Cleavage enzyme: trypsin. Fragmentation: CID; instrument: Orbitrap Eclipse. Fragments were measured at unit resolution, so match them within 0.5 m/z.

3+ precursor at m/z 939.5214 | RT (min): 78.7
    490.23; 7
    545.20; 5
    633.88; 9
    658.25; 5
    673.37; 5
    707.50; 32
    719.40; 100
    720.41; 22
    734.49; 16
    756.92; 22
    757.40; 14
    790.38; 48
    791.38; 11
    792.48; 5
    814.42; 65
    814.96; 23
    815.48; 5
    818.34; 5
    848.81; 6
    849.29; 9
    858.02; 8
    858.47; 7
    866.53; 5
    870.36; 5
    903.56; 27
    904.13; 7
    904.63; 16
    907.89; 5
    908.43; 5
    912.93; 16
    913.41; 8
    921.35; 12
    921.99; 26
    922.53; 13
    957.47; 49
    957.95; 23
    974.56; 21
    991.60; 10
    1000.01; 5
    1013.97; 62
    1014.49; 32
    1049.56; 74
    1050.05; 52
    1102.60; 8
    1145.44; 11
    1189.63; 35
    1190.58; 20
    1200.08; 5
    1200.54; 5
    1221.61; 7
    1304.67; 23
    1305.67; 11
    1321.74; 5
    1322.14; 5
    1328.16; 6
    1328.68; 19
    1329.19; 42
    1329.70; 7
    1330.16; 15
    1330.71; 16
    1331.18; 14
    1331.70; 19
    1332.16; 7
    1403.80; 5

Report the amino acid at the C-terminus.
Arginine (R).

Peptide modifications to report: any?
Yes. Reportable: a TMTpro tag on the N-terminus and a TMTpro tag on K2.

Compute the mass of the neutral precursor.
2815.542 Da, obtained as 3 × (m/z − 1.00728).

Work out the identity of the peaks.
719.40 y7
790.38 y8
903.56 y9
974.56 y10
1102.60 y11
1189.63 y12
1304.67 y13
1403.80 y14
1200.08 y20++
633.88 b6++
707.50 b7++
756.92 b8++
814.42 b9++
858.02 b10++
921.99 b11++
957.47 b12++
1013.97 b13++
1049.56 b14++
1321.74 b20++
912.93 b11-H2O++
720.41 y7 iso1
791.38 y8 iso1
1190.58 y12 iso1
1305.67 y13 iso1

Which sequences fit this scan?
[TMTpro]-LK[TMTpro]ETGEFVDSQALAPGGSFVR
P(correct): 99%
Other contenders: none found

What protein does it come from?
YCII-related domain-containing protein (KY5_0117c, A0A291Q0W1), residues 44 to 64.

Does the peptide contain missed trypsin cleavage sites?
Yes, 1; the enzyme did not cut after K2.